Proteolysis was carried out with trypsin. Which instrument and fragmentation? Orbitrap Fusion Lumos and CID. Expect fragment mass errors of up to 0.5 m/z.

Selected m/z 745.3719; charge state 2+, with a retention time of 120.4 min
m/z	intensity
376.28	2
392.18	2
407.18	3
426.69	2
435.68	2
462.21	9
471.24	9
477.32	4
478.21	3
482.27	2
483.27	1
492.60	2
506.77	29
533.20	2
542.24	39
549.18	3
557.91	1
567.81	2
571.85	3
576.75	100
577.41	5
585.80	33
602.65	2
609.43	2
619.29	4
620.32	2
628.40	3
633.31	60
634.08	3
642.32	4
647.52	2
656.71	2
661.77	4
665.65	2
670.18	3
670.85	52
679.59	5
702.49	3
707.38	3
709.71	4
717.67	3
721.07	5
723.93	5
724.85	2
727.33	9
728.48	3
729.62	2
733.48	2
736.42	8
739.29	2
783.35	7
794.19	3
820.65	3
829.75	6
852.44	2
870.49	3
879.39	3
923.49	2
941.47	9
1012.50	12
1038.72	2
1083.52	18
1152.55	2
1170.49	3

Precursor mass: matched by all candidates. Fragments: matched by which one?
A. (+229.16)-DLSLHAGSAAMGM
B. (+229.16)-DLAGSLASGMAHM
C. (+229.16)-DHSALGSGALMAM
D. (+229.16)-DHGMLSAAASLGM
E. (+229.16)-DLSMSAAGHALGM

D; (+229.16)-DHGMLSAAASLGM. Tally of matched b and y ions: 6 for A, 2 for B, 3 for C, 21 for D and 6 for E.

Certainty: almost certain
Fragment assignments: b12++ = 670.85, b9++ = 542.24, b10++ = 585.80, b8++ = 506.77, b9 = 1083.52, b8 = 1012.50, b7-H2O++ = 462.21, b7 = 941.47, b7++ = 471.24, precursor-H2O++ = 736.42, b5 = 783.35, y4 = 407.18, b6 = 870.49, b10 = 1170.49, y6 = 549.18, y8 = 707.38, b4 = 670.18, b6-H2O = 852.44, b10-H2O = 1152.55